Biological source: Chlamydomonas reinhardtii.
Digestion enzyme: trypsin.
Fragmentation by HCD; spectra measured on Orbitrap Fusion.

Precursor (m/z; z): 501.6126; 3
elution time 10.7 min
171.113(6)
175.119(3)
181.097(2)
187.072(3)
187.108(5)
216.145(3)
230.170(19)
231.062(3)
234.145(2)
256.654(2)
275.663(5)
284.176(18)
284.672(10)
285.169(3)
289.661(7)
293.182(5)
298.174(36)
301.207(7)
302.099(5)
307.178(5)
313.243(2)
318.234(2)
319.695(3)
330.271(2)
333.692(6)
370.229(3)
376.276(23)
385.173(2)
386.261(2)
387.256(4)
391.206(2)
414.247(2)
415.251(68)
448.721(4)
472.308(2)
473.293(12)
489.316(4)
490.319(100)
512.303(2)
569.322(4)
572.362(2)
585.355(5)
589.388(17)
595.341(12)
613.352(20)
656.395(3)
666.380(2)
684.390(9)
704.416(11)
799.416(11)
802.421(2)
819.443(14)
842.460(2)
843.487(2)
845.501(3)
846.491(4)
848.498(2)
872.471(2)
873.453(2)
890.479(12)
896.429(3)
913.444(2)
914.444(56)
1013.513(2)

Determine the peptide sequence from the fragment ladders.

The precursor appears at m/z 501.6126 with charge 3+; its neutral mass is 1501.816 Da.

We read the y series from the C-terminus, starting from water plus a proton (19.018):
y1 376.276: +357.258 = K(+229.16)
y2 490.319: +114.043 = N
y3 589.388: +99.069 = V
y4 704.416: +115.028 = D
y5 819.443: +115.027 = D
y6 890.479: +71.036 = A
The whole peptide (MH+) lies 612.34 above the last y ion, matching a stretch of undetermined residues

b series, reading in from the N-terminus, initial value a proton (1.007):
b1 301.207: +300.200 = A with the terminal +229.16
b2 415.251: +114.044 = N
b3 512.303: +97.052 = P
b4 613.352: +101.049 = T
b5 684.390: +71.038 = A
b6 799.416: +115.026 = D
b7 914.444: +115.028 = D
b8 1013.513: +99.069 = V
What remains between the final b ion and the whole peptide (MH+, less water)? 471.30 = a gap (could be K(+229.16) + N, in either order)

[TMT6plex]-ANPTADDVNK[TMT6plex], calculated mass 1501.814 Da, is the peptide that was matched.

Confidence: high, 99%
Matched peaks: y1 +K[TMT6plex] 376.276, y2 +N 490.319, y3 +V 589.388, y4 +D 704.416, y5 +D 819.443, y6 +A 890.479, b1 +[TMT6plex]-A 301.207, b2 +N 415.251, b3 +P 512.303, b4 +T 613.352, b5 +A 684.390, b6 +D 799.416, b7 +D 914.444, b8 +V 1013.513, y2-H2O 472.308, y2-NH3 473.293, y3-NH3 572.362, y5-NH3 802.421, y6-H2O 872.471, y6-NH3 873.453, b4-H2O 595.341, b5-H2O 666.380, b7-H2O 896.429, a2 387.256, a4 585.355, a5 656.395, int AD 187.072, int DD 231.062, int ADD 302.099, int PTAD 385.173, tag ion 230.170